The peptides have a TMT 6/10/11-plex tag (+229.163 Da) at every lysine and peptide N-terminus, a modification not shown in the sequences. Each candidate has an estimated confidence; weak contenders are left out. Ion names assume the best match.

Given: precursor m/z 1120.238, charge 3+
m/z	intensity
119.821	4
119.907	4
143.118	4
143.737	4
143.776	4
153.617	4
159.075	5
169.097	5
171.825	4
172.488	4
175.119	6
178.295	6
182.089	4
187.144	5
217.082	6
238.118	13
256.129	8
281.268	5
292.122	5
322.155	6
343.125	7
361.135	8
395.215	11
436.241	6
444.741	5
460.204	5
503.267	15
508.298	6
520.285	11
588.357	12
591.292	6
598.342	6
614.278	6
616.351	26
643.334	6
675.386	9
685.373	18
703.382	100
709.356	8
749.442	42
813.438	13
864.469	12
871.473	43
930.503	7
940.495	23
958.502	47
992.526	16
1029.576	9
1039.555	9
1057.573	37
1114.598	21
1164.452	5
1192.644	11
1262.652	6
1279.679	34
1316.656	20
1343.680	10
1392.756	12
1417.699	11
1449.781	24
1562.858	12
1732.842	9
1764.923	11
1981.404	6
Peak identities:
m/z 175.119: y1
m/z 322.155: y2
m/z 643.334: y5
m/z 813.438: y7
m/z 1343.680: y12
m/z 503.267: b3
m/z 616.351: b4
m/z 703.382: b5
m/z 871.473: b7
m/z 958.502: b8
m/z 1057.573: b9
m/z 1114.598: b10
m/z 1316.656: b12
m/z 1417.699: b13
m/z 1732.842: b16
m/z 395.215: y3-CH4SO
m/z 508.298: y4-CH4SO
m/z 749.442: y7-CH4SO
m/z 864.469: y8-CH4SO
m/z 992.526: y9-CH4SO
m/z 1192.644: y11-CH4SO
m/z 1279.679: y12-CH4SO
m/z 1392.756: y13-CH4SO
m/z 1449.781: y14-CH4SO
m/z 1562.858: y15-CH4SO
m/z 1764.923: y17-CH4SO
m/z 598.342: b4-H2O
m/z 685.373: b5-H2O
m/z 940.495: b8-H2O
m/z 1039.555: b9-H2O
m/z 588.357: a4
m/z 675.386: a5
m/z 1029.576: a9
m/z 159.075: internal AS
m/z 169.097: internal PA
m/z 217.082: internal DT
m/z 238.118: internal SPA-H2O
m/z 256.129: internal SPA
m/z 361.135: internal GSDT
Call: EGSLSPASVGSDTLSDLGISSLQDGLALHM[Oxidation]R
Match probability: 0.99
Modifications: oxidation on M30
Elemental formula: C138[13C]4H237N38[15N]O52S
Monoisotopic mass: 3357.6925 Da
Backbone bonds with an ion: 15 of 30
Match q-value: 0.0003
Protein match: Acetyl-CoA carboxylase 1 (ACACA, A0A8C0RX08)
Location: 83-113
Species: Canis lupus
Observed mass: 3357.692 Da
Order taken from the database: E1-S3, P6-A7, S11-D12, L14-D16, L17-I19, S20-D24, G25-L26, A27-H29

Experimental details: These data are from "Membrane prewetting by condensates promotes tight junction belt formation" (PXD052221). In terms of species, the sample is from Canis lupus familiaris. Conditions of this sample: strain: MDCK-II. Peptides were produced with trypsin as the protease. Acquisition instrument: Orbitrap Fusion Lumos.